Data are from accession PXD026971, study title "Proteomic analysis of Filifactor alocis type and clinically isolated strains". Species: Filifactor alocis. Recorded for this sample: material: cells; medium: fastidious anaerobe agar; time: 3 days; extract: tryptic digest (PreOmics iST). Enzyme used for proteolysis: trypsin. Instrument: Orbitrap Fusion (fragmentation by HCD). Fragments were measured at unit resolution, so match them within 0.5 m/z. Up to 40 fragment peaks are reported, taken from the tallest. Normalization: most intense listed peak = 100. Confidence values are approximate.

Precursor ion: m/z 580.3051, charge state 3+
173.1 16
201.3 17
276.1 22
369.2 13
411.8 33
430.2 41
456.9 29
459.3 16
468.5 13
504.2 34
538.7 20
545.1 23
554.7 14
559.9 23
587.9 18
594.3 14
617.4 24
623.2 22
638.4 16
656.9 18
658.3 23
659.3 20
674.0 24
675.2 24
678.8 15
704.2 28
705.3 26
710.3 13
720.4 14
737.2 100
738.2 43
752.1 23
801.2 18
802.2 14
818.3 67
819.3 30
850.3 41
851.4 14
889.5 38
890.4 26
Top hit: VSDHALNIANSILDEK
Confidence in the match: 99%
Formula: C74H123N21O27; Calculated mass: 1737.8897 Da; Intensity explained: 51%; Bonds covered: 8 of 15; Protein match: Na/Pi-cotransporter II-like protein (HMPREF0389_00283, D6GRS7); Location: 523-538; Order not shown by the fragments: V1-L6, L13-D14, E15-K16
Peak assignments:
276.1: y2
369.2: b7^2+
504.2: y4
617.4: y5
623.2: b6
704.2: y6
737.2: b7
738.2: b7 isotope
801.2: y7-NH3
818.3: y7
819.3: y7 isotope
850.3: b8
851.4: b8 isotope
889.5: y8
890.4: y8 isotope